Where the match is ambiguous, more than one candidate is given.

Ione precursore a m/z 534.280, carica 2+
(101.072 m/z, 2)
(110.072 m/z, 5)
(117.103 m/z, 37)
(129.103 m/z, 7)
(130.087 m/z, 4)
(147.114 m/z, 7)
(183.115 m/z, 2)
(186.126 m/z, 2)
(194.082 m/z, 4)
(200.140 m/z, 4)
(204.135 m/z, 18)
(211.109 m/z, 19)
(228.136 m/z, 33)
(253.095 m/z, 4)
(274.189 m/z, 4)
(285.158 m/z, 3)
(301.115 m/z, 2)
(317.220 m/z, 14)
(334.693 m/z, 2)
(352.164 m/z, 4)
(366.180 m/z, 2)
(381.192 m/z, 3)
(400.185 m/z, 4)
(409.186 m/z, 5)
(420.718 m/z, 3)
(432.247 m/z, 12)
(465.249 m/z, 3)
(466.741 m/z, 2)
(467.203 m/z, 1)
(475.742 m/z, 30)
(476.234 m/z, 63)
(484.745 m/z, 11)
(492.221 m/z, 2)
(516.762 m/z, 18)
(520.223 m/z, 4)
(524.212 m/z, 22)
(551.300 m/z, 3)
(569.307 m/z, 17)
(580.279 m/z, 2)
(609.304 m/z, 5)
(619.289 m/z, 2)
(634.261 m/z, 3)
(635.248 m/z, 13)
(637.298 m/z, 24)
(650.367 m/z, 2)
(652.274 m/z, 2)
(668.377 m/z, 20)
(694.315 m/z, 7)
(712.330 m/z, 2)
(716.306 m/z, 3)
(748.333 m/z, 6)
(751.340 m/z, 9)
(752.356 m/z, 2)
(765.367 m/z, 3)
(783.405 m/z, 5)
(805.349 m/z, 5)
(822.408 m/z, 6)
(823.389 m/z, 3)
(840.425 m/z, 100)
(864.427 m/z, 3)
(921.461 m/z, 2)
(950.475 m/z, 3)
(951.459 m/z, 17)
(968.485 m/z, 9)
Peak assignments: imm. Q at 101.072; imm. H at 110.072; y1-H2O at 129.103; y1-NH3 at 130.087; y1 at 147.114; y2-H2O at 186.126; a2 at 200.140; y2 at 204.135; b2-NH3 at 211.109; b2 at 228.136; HD internal at 253.095; b3 at 285.158; QGD internal at 301.115; y3 at 317.220; y6²⁺ at 334.693; DVH internal at 352.164; HDI internal at 366.180; b4 at 400.185; GDVH internal at 409.186; y8²⁺ at 420.718; y4 at 432.247; VHDI internal at 465.249; y9-H2O²⁺ at 475.742; y9-NH3²⁺ at 476.234; y9²⁺ at 484.745; y5-H2O at 551.300; y5 at 569.307; b6-NH3 at 619.289; y6-H2O at 650.367; y6 at 668.377; b7 at 751.340; y7 at 783.405; y8-H2O at 822.408; y8 at 840.425; b8 at 864.427; y9-H2O at 950.475; y9-NH3 at 951.459; y9 at 968.485
Candidate peptides:
- VQGDVHDIGK - 99%
PTMs: none | Calculated mass: 1066.5407 Da | Intensity explained: 72% | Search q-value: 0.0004 | Observed mass: 1066.545 Da | Specificity: one end was not made by the enzyme

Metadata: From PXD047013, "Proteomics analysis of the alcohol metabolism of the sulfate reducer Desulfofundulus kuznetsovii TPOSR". Taxonomy: Desulfofundulus sp. TPOSR. The sample: strain: TPOSR (DSM 110707); genome: GCF_011393055.1; material: cells; treatment: methanol (20 mM) as electron donor; time: mid-exponential phase. Enzymatic digestion was performed using trypsin. Tandem mass spectra were obtained on Orbitrap Exploris 480 by means of HCD fragmentation.